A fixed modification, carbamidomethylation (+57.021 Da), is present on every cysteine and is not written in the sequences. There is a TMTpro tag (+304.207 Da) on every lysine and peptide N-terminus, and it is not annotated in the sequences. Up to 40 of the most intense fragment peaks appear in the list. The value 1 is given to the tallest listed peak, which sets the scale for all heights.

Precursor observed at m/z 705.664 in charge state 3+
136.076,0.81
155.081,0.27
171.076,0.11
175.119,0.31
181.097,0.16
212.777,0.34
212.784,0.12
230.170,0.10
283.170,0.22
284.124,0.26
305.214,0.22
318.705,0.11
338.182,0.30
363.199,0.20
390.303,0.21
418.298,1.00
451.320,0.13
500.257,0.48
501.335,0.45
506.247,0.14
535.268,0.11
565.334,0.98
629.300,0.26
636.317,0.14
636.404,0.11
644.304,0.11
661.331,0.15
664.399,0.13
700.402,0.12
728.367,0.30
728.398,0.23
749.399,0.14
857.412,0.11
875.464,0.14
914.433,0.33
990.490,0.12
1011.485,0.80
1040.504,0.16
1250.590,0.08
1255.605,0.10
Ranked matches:
  IM(+15.99)YCTDPGEVEHSTR 0.99
Modifications: oxidation on M2
Share of listed intensity explained: 73%
Bond coverage: 11 of 14
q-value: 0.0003
Protein: Seizure 6-like protein (Sez6l, D4AD89)
Location: 743-757
Order not fixed by the main ion series: C4-D6, S13-T14
Peak labels:
175.119 → y1
363.199 → y3
500.257 → y4
629.300 → y5
728.367 → y6
857.412 → y7
914.433 → y8
1011.485 → y9
506.247 → y9^2
418.298 → b1
565.334 → b2
728.398 → b3
501.335 → b2-CH4SO
664.399 → b3-CH4SO
1040.504 → b6-CH4SO
390.303 → a1
700.402 → a3
155.081 → internal PG
284.124 → internal PGE
136.076 → imm Y
305.214 → cleaved tag

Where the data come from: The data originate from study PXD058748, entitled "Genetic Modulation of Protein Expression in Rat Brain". Biological source: Rattus norvegicus. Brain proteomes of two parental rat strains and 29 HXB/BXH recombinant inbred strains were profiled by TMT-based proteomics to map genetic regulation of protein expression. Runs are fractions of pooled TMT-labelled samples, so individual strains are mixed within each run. The sample: material: whole brain. The proteins underwent trypsin digestion. MS2 spectra: HCD, acquired on Orbitrap Fusion.